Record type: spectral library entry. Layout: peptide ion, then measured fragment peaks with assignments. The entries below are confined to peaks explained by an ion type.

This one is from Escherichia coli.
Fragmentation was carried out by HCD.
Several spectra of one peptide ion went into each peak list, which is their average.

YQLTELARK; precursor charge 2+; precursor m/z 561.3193
<mz>84.045</mz><i>7</i> (imm. E-H2O)
<mz>84.082</mz><i>21</i> (imm. K-NH3)
<mz>86.097</mz><i>40</i> (imm. L/I)
<mz>101.072</mz><i>7</i> (imm. Q)
<mz>102.056</mz><i>5</i> (imm. E)
<mz>129.103</mz><i>56</i> (y1-H2O)
<mz>130.087</mz><i>8</i> (y1-NH3)
<mz>136.076</mz><i>100</i> (imm. Y)
<mz>147.113</mz><i>12</i> (y1)
<mz>215.140</mz><i>6</i> (int. LT)
<mz>264.135</mz><i>5</i> (a2)
<mz>275.104</mz><i>18</i> (b2-NH3)
<mz>292.130</mz><i>71</i> (b2)
<mz>314.172</mz><i>6</i> (int. ELA)
<mz>374.252</mz><i>6</i> (y3)
<mz>405.215</mz><i>6</i> (b3)
<mz>415.760</mz><i>5</i> (y7 2+)
<mz>470.785</mz><i>9</i> (y8-H2O 2+)
<mz>471.280</mz><i>13</i> (y8-NH3 2+)
<mz>479.791</mz><i>5</i> (y8 2+)
<mz>487.337</mz><i>10</i> (y4)
<mz>616.381</mz><i>14</i> (y5)
<mz>717.428</mz><i>45</i> (y6)
<mz>830.512</mz><i>77</i> (y7)
<mz>941.544</mz><i>6</i> (y8-NH3)
Match confidence: 99%

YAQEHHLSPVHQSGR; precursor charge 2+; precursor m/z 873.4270
<mz>101.071</mz><i>27</i> (imm. Q)
<mz>110.071</mz><i>86</i> (imm. H)
<mz>136.076</mz><i>21</i> (imm. Y)
<mz>175.119</mz><i>40</i> (y1)
<mz>207.113</mz><i>15</i> (a2)
<mz>223.156</mz><i>12</i> (int. HL-CO)
<mz>232.141</mz><i>16</i> (y2)
<mz>235.108</mz><i>15</i> (b2)
<mz>247.131</mz><i>14</i> (int. HH-CO)
<mz>251.151</mz><i>17</i> (int. HL)
<mz>258.107</mz><i>14</i> (int. QE)
<mz>266.125</mz><i>12</i> (int. HQ)
<mz>267.109</mz><i>15</i> (int. EH)
<mz>275.125</mz><i>22</i> (int. HH)
<mz>319.172</mz><i>20</i> (y3)
<mz>363.167</mz><i>22</i> (b3)
<mz>447.232</mz><i>16</i> (y4)
<mz>492.210</mz><i>16</i> (b4)
<mz>559.298</mz><i>15</i> (y10 2+)
<mz>567.264</mz><i>16</i> (y5-NH3)
<mz>601.273</mz><i>41</i> (a5)
<mz>627.826</mz><i>14</i> (y11 2+)
<mz>629.268</mz><i>38</i> (b5)
<mz>738.331</mz><i>31</i> (a6)
<mz>763.389</mz><i>11</i> (y7-NH3)
<mz>766.327</mz><i>32</i> (b6)
<mz>780.411</mz><i>68</i> (y7)
<mz>850.422</mz><i>12</i> (y8-NH3)
<mz>851.417</mz><i>12</i> (a7)
<mz>867.443</mz><i>100</i> (y8)
<mz>879.414</mz><i>15</i> (b7)
<mz>966.444</mz><i>12</i> (b8)
<mz>980.527</mz><i>95</i> (y9)
<mz>1100.568</mz><i>11</i> (y10-NH3)
<mz>1117.585</mz><i>86</i> (y10)
<mz>1254.648</mz><i>22</i> (y11)
Match confidence: 99%

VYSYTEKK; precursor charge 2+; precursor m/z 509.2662
<mz>72.081</mz><i>68</i> (imm. V)
<mz>84.045</mz><i>5</i> (imm. E-H2O)
<mz>84.081</mz><i>29</i> (imm. K-NH3)
<mz>102.055</mz><i>5</i> (imm. E)
<mz>129.102</mz><i>41</i> (y1-H2O)
<mz>130.086</mz><i>18</i> (y1-NH3)
<mz>136.076</mz><i>100</i> (imm. Y)
<mz>147.113</mz><i>24</i> (y1)
<mz>235.144</mz><i>84</i> (a2)
<mz>263.139</mz><i>16</i> (b2)
<mz>275.208</mz><i>10</i> (y2)
<mz>505.298</mz><i>6</i> (y4)
<mz>668.360</mz><i>5</i> (y5)
<mz>755.393</mz><i>28</i> (y6)
<mz>918.452</mz><i>5</i> (y7)
Match confidence: 99%

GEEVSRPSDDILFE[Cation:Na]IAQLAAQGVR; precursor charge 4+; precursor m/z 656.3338
<mz>101.071</mz><i>17</i> (imm. Q)
<mz>102.055</mz><i>39</i> (imm. E)
<mz>120.081</mz><i>54</i> (imm. F)
<mz>159.077</mz><i>100</i> (a2)
<mz>175.119</mz><i>67</i> (y1)
<mz>187.072</mz><i>92</i> (b2)
<mz>242.150</mz><i>12</i> (int. QL)
<mz>316.115</mz><i>21</i> (b3)
<mz>459.267</mz><i>16</i> (y4)
<mz>530.304</mz><i>45</i> (y5)
<mz>589.318</mz><i>26</i> (y11 2+)
<mz>601.343</mz><i>56</i> (y6)
<mz>662.853</mz><i>56</i> (y12 2+)
<mz>714.428</mz><i>30</i> (y7)
<mz>719.396</mz><i>38</i> (y13 2+)
<mz>736.716</mz><i>31</i> (y20 3+)
<mz>769.739</mz><i>34</i> (y21 3+)
<mz>775.939</mz><i>16</i> (y14 2+)
<mz>798.859</mz><i>28</i> (b14 2+)
<mz>812.752</mz><i>50</i> (y22 3+)
<mz>833.451</mz><i>16</i> (y15 2+)
<mz>842.488</mz><i>16</i> (y8)
<mz>913.524</mz><i>12</i> (y9)
<mz>983.007</mz><i>28</i> (y18 2+)
<mz>1072.453</mz><i>37</i> (b10)
Match confidence: 99%